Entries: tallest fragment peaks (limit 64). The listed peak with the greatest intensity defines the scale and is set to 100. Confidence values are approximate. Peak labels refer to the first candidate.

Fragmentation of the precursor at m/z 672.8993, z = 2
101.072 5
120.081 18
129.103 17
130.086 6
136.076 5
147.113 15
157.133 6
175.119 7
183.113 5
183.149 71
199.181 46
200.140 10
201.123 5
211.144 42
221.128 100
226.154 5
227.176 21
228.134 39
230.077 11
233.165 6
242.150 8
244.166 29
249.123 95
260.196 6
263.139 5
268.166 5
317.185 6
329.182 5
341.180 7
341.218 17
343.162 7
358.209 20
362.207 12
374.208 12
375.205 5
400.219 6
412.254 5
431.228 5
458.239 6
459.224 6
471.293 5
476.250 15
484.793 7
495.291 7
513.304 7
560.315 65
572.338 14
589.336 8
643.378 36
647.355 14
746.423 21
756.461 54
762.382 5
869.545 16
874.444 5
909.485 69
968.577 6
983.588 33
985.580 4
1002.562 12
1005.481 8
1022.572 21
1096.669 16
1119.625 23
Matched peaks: 120.081 F immonium | 129.103 y1-18 | 130.086 y1-17 | 147.113 y1 | 199.181 int(II-28) | 200.140 int(IN-28) | 221.128 a2 | 226.154 y2-18 | 227.176 int(II) | 228.134 int(IN) | 244.166 y2 | 249.123 b2 | 329.182 int(TLN) | 341.180 y3-17 | 341.218 int(INI) | 358.209 y3 | 362.207 b3 | 375.205 int(FIN) | 400.219 int(ATLN) | 412.254 int(NIIA) | 458.239 b4-18 | 459.224 b4-17 | 471.293 y4 | 476.250 b4 | 572.338 y5 | 589.336 b5 | 643.378 y6 | 756.461 y7 | 869.545 y8 | 983.588 y9 | 1096.669 y10
Possible identities:
  TFINIIATLNPK - 99%
Mods: none | Formula: C63H105N15O17 | Monoisotopic mass: 1343.7813 Da | Intensity explained: 58% | Bond coverage: 10 of 11 | Taxon: Psylliodes chrysocephalus | Precursor neutral mass: 1343.784 Da

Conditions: The biological source of the sample is Psylliodes chrysocephalus. Sample details: material: whole body, adult females (pool of 4). The protein sample was treated with trypsin for digestion. The fragmentation method was HCD, and the measurements were made on Q Exactive.